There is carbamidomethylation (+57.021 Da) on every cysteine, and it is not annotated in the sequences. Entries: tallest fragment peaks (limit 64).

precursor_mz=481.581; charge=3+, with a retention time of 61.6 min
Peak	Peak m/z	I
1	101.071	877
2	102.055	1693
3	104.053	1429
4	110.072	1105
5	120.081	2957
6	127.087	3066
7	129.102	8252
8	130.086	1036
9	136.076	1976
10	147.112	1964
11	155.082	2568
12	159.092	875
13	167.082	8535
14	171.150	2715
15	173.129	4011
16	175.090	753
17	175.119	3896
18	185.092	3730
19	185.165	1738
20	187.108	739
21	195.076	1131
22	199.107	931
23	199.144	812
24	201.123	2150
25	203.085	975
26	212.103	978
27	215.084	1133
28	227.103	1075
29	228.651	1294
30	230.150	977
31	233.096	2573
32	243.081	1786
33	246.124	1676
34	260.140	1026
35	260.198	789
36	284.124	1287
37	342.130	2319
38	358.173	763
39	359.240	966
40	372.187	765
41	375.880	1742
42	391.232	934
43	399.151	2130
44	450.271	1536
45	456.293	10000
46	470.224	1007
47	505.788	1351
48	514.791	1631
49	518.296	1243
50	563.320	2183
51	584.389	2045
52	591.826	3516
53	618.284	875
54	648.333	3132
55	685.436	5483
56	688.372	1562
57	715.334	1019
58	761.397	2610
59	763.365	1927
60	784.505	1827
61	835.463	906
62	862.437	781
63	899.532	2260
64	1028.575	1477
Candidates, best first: no confident match
Observed mass: 1441.721 Da

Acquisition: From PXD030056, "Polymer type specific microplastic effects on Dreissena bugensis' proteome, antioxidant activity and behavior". Source species: Dreissena rostriformis bugensis. Quagga mussels (Dreissena bugensis) were exposed for nine days to microplastic particles of polyamide, polyethylene terephthalate, polystyrene or polylactic acid, or to ground mussel shell as a natural particle control. Behaviour, antioxidant enzyme activity and the digestive gland proteome were compared between exposure groups. Conditions of this sample: material: digestive gland. The enzyme used for digestion was trypsin. MS used: Q Exactive HF-X.